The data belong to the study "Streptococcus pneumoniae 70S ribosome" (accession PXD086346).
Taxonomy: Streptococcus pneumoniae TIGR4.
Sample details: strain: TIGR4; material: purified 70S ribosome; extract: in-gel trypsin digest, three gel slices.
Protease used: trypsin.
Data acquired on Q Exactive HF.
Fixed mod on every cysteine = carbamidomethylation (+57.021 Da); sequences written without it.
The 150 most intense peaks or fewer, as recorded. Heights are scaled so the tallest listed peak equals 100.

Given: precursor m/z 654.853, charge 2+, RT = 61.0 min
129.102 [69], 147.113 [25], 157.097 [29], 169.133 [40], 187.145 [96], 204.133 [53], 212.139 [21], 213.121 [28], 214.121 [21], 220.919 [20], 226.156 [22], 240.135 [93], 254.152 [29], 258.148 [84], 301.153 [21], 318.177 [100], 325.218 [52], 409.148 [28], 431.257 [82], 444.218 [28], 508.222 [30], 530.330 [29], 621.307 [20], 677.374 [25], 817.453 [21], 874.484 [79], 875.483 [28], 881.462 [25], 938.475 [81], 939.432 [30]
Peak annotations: 129.102 (a2), 147.113 (y1), 157.097 (b2), 204.133 (y2), 240.135 (b3-H2O), 258.148 (b3), 301.153 (y3-NH3), 318.177 (y3), 431.257 (y4), 530.330 (y5), 677.374 (y6), 817.453 (y8-CH4SO), 881.462 (y8), 938.475 (y9)
Candidate: VGTIGGFM[Oxidation]VINGK
Certainty: 0.99
Backbone bonds with an ion: 10 of 12; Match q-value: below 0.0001; Protein: Translation initiation factor IF-2 (infB, Q97S57); Protein positions: 880-892; Organism: Streptococcus pneumoniae; Stretches of unproven order: V1-G2, G6-F7